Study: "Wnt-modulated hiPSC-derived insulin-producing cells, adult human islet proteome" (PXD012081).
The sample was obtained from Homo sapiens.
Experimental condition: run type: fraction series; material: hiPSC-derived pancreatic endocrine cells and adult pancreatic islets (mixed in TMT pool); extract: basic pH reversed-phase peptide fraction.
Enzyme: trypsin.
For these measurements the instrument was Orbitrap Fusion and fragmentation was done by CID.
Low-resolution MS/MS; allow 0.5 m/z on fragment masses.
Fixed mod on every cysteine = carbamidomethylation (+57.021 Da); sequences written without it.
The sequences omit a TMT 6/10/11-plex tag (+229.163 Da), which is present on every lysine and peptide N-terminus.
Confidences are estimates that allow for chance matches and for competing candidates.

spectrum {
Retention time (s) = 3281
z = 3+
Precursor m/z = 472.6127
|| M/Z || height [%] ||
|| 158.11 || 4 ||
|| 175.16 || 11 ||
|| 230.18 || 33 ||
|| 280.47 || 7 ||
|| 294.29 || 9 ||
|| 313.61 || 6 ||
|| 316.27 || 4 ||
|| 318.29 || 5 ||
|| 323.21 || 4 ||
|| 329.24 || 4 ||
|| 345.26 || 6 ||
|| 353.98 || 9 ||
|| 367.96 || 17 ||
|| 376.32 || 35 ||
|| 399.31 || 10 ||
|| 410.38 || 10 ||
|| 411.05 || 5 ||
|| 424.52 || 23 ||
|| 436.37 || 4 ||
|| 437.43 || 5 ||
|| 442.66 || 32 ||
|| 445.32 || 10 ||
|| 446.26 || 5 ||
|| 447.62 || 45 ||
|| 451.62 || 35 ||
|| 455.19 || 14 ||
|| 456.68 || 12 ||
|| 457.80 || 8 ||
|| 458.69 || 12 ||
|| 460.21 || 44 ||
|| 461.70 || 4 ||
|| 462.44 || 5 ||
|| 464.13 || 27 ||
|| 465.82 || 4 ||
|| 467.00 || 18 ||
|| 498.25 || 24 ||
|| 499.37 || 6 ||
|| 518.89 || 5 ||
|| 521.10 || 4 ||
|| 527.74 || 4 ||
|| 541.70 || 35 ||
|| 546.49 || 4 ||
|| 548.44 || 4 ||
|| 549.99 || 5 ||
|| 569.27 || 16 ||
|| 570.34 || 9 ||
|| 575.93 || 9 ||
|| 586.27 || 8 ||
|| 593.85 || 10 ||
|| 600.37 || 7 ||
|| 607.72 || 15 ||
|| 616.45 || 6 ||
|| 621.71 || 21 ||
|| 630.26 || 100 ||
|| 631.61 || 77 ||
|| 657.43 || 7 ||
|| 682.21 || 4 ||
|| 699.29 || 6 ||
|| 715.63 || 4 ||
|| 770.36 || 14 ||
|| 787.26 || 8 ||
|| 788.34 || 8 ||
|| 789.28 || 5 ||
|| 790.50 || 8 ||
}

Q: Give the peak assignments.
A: [(175.16, "y1 +R"), (498.25, "y3 +YC"), (569.27, "y4 +A"), (682.21, "y5 +I"), (294.29, "b1++ +K"), (367.96, "b2++ +F"), (424.52, "b3++ +I"), (460.21, "b4++ +A"), (541.70, "b5++ +Y"), (621.71, "b6++ +C"), (158.11, "y1-NH3"), (467.00, "prec-H2O+++"), (499.37, "y3 isotope")]

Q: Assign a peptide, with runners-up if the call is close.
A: KFIAYCR, high

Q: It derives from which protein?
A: DNA replication licensing factor MCM5 (MCM5, P33992), residues 561 to 567.

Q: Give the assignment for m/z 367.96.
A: m/z 367.96 corresponds to b2++, i.e. the first 2 residues (KF), charge 2+.

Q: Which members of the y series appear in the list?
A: y1, y3, y4 and y5.

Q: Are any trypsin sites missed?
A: The count is 1, after K1.